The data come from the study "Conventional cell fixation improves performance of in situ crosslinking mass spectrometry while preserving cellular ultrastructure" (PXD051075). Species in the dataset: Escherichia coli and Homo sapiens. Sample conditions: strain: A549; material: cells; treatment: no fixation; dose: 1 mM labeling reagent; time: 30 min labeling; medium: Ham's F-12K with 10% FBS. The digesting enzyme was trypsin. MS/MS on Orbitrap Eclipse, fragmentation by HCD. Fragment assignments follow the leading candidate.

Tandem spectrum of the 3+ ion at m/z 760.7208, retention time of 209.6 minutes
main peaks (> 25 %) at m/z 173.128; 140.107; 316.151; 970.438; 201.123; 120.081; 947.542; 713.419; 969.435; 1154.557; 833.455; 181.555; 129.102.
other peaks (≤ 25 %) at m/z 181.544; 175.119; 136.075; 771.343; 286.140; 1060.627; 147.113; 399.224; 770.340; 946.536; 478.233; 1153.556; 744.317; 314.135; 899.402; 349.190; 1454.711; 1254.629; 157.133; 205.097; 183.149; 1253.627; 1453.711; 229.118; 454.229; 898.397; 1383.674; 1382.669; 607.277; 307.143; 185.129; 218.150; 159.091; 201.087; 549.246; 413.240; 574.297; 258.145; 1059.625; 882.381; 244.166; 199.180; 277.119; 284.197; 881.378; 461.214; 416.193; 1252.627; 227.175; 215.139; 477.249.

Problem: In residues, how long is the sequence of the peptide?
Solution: Residue count: 20.

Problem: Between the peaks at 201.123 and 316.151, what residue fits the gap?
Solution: The interval measures 115.028 and matches aspartate (D), residue mass 115.027.

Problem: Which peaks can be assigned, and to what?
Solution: {"129.102": "y(1)-18", "136.075": "Y immonium", "147.113": "y(1)", "173.128": "a(2)", "201.123": "b(2)", "218.150": "y(2)", "284.197": "internal GII", "286.140": "internal LDG", "316.151": "b(3)", "349.190": "y(3)", "399.224": "internal LDGI", "413.240": "internal IAEV", "478.233": "y(4)", "607.277": "y(5)", "770.340": "y(6)", "881.378": "y(7)-17", "882.381": "y(7)-17 iso1", "898.397": "y(7)", "969.435": "y(8)", "1154.557": "y(9)", "1253.627": "y(10)", "1254.629": "y(10) iso1", "1382.669": "y(11)", "1383.674": "y(11) iso1", "1453.711": "y(12)", "1454.711": "y(12) iso1"}

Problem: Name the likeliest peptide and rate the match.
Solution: SLDLDGIIAEVK(+57.02)AQYEEMAK, probability 90%

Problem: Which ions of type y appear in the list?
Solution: y1, y2, y3, y4, y5, y6, y7, y8, y9, y10, y11 and y12.

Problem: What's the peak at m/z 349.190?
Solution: Peak m/z 349.190 -> y(3): the last 3 residues (MAK), charge 1+.